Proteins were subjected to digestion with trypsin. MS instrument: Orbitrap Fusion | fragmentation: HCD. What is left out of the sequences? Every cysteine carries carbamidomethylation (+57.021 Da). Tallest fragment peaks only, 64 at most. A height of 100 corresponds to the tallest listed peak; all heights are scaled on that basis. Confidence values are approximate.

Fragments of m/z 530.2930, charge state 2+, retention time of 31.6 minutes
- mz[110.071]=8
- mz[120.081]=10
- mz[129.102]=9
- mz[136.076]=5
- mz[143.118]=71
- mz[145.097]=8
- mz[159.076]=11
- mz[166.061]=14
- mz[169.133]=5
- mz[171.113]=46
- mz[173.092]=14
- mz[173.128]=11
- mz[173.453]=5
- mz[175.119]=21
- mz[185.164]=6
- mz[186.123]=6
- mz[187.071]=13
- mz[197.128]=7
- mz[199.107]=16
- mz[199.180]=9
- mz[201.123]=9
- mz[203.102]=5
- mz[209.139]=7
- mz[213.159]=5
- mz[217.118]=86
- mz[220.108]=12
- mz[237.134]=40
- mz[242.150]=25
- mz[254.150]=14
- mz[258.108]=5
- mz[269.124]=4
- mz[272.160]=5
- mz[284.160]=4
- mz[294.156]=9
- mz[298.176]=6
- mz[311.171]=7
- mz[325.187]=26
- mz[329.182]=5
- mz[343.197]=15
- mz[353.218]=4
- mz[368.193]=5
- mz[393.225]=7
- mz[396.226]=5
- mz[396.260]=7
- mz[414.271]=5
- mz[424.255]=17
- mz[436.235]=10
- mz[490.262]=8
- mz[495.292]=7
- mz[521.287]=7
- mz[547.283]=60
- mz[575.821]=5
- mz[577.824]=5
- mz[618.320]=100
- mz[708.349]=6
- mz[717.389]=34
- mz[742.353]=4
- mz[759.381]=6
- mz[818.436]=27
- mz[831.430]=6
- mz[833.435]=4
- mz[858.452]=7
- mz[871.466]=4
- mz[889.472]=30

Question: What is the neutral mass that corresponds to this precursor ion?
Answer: Applying (m/z − 1.00728) × 2 yields 1058.571 Da.

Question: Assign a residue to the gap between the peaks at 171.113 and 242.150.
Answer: The difference is 71.037, which corresponds to alanine (A), residue mass 71.037.

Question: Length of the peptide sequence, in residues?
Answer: 11 residues long.

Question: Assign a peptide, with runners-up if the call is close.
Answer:
1. GLATVAGSLDR (99%)

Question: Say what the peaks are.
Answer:
- a2, 143.118
- AT-CO internal, 145.097
- b2, 171.113
- AT internal, 173.092
- TV-CO internal, 173.128
- y1, 175.119
- TV internal, 201.123
- b3, 242.150
- ATV-H2O internal, 254.150
- ATV internal, 272.160
- b4-H2O, 325.187
- TVAG internal, 329.182
- b4, 343.197
- b5-H2O, 424.255
- y9-H2O(2+), 436.235
- y4, 490.262
- b6-H2O, 495.292
- precursor-H2O(2+), 521.287
- y5, 547.283
- y6, 618.320
- y7, 717.389
- y8, 818.436
- y9-H2O, 871.466
- y9, 889.472

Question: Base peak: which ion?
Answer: The peak at m/z 618.320 is assigned to y6, which represents the last 6 residues (AGSLDR), charge 1+.